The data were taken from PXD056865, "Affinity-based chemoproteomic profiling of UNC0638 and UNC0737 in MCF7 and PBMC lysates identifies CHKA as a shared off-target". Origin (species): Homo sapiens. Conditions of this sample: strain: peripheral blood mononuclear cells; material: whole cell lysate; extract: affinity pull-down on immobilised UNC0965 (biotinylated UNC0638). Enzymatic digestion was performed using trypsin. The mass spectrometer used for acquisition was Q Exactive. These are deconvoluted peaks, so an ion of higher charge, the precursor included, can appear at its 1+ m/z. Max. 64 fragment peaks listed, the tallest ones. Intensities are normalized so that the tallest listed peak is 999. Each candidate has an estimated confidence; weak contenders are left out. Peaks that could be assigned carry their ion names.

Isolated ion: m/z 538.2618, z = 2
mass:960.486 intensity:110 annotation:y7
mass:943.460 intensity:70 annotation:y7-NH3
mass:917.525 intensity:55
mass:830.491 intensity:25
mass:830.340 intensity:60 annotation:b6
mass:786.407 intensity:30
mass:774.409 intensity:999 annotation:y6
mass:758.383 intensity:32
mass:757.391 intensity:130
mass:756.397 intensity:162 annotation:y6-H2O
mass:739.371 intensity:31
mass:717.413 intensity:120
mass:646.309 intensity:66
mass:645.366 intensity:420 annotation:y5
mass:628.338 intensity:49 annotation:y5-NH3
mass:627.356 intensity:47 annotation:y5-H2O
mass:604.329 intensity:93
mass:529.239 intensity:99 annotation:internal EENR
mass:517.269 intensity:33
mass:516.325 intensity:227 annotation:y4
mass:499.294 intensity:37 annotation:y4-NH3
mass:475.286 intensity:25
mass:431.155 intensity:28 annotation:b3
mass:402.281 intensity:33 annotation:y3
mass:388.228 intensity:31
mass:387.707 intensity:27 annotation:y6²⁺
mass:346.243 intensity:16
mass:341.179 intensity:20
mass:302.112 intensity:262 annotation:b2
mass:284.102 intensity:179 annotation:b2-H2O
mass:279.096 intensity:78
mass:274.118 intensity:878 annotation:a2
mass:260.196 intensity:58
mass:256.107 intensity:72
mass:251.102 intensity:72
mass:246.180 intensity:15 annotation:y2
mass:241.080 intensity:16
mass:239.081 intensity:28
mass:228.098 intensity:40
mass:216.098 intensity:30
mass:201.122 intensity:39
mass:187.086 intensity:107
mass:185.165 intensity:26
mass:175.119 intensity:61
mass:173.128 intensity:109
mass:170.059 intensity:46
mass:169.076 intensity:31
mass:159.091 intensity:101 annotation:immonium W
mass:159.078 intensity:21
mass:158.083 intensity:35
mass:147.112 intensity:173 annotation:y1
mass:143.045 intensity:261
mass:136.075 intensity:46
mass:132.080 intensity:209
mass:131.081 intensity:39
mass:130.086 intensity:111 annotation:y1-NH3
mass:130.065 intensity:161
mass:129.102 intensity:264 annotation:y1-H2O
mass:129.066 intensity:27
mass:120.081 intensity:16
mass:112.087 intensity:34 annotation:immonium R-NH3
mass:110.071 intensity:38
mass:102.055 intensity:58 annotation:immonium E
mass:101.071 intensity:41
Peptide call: DWEENRVK
ID confidence: almost certain, 99%
Other contenders: none in contention
Elemental formula: C46H70N14O16 | Monoisotopic mass: 1074.5094 Da | Matched intensity: 65% | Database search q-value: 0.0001 | Protein match: Unconventional myosin-If (MYO1F, O00160) | Residues: 595-602 | Protein's organism: Homo sapiens | Measured neutral mass: 1074.509 Da